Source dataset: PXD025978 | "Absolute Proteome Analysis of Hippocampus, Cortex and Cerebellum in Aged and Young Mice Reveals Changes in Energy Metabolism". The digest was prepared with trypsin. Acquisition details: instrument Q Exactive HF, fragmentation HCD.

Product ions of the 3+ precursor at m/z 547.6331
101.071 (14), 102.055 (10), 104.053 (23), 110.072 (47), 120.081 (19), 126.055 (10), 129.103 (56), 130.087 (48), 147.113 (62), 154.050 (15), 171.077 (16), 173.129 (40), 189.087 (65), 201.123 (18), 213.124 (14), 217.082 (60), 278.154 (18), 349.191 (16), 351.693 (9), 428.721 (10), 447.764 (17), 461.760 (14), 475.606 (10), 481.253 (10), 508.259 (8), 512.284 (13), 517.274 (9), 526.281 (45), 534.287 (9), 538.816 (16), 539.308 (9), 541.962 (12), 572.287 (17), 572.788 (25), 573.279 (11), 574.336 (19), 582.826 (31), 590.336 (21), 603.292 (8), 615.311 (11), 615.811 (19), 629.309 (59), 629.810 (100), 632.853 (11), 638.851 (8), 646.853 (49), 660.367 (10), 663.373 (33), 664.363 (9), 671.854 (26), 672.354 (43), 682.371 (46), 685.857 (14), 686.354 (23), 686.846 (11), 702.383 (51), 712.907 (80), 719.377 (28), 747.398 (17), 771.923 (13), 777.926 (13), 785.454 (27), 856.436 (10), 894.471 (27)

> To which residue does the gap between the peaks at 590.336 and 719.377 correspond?
It works out to 129.041, which fits glutamate (E) (residue mass 129.043).

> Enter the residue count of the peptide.
14 residues long.

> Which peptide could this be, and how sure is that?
{"SEVLRVTHELQAMK": "99%"}

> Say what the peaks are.
712.907 y12++, 189.087 a2, 147.113 y1, 217.082 b2, 129.103 y1-H2O, 646.853 b11++, 130.087 y1-NH3, 110.072 Imm-H, 682.371 b12++, 526.281 b9++, 173.129 VT-CO internal, 663.373 y11++, 582.826 b10++, 719.377 y6, 785.454 b7, 104.053 Imm-M, 590.336 y5, 201.123 VT internal, 278.154 y2, 349.191 y3, 461.760 b8++, 101.071 Imm-Q, 856.436 y7, 475.606 y12+++, 428.721 y7++, 102.055 Imm-E, 517.274 b9-H2O++